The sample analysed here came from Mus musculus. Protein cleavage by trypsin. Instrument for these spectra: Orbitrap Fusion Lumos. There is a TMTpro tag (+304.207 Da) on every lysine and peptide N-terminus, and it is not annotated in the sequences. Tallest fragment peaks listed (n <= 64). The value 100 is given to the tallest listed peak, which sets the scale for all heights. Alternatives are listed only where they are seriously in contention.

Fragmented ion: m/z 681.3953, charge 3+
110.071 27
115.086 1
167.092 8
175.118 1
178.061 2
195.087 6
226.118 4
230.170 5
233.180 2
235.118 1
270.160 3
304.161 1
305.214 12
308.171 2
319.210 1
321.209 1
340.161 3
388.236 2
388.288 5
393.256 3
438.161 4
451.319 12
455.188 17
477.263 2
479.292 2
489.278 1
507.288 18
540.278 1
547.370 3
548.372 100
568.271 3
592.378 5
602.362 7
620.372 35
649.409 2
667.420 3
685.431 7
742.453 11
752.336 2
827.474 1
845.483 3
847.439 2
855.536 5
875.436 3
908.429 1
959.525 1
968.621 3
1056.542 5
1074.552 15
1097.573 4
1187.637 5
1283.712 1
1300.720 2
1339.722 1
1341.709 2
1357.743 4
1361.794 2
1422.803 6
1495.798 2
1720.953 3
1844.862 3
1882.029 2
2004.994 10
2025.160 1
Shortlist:
* W(+15.99)LPQNDLLGHPK (0.45)
* W(+15.99)IPQNDLLGHPK (0.45)
Mass alone cannot separate the I and L versions.
Neutral mass: 2041.164 Da
Matched peaks for the leading candidate: 110.071 (imm(H)) | 167.092 (internal GH-CO) | 195.087 (internal GH) | 226.118 (internal PQ) | 235.118 (internal HP) | 305.214 (whole tag) | 308.171 (internal LGH) | 340.161 (internal PQN) | 451.319 (y1) | 455.188 (internal PQND) | 479.292 (a1) | 507.288 (b1) | 548.372 (y2) | 568.271 (internal PQNDL) | 592.378 (a2) | 602.362 (b2-H2O) | 620.372 (b2) | 667.420 (y3-H2O) | 685.431 (y3) | 742.453 (y4) | 827.474 (b4-H2O) | 845.483 (b4) | 855.536 (y5) | 959.525 (b5) | 968.621 (y6) | 1056.542 (b6-H2O) | 1074.552 (b6) | 1187.637 (b7) | 1300.720 (b8) | 1339.722 (b9-H2O) | 1357.743 (b9) | 1422.803 (y10)